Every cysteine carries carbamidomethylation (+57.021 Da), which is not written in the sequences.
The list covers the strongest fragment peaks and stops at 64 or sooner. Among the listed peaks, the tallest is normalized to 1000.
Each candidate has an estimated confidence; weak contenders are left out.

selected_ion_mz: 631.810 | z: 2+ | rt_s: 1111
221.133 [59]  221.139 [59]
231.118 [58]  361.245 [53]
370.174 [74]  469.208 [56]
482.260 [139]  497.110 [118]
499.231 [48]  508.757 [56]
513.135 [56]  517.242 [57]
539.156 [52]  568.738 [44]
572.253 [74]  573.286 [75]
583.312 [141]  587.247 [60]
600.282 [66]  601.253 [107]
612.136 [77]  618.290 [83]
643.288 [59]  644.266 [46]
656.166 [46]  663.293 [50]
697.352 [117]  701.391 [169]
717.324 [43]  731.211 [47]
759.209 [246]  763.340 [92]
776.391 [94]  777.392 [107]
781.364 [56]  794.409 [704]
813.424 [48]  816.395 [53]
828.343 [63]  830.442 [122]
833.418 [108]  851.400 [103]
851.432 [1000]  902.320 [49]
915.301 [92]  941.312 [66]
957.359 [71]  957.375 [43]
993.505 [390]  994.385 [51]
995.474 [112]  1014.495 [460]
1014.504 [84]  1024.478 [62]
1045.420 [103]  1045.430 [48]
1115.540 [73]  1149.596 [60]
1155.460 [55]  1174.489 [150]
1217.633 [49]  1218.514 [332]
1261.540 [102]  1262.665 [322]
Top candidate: FTYGPNTFTSK
Probability correct: 99%
Mods: none
Intensity explained: 44%
Protein match: Kelch domain-containing protein, putative (PBANKA_1429200, A0A509AS09)
Location: 175-185
Residues the ladder does not order: F8-K11
Fragment matches: 851.432 -> y8; 794.409 -> y7; 1014.495 -> y9; 583.312 -> y5; 482.260 -> y4; 697.352 -> y6; 833.418 -> y8-H2O; 777.392 -> y7-NH3; 776.391 -> y7-H2O; 763.340 -> b7-H2O; 370.174 -> int. GPNT; 1115.540 -> y10; 221.133 -> a2; 231.118 -> b2-H2O; 469.208 -> b4; 781.364 -> b7; 663.293 -> b6-NH3; 499.231 -> y9-NH3(2+)

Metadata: The digestion used trypsin. The mass spectrometer used for acquisition was timsTOF Pro.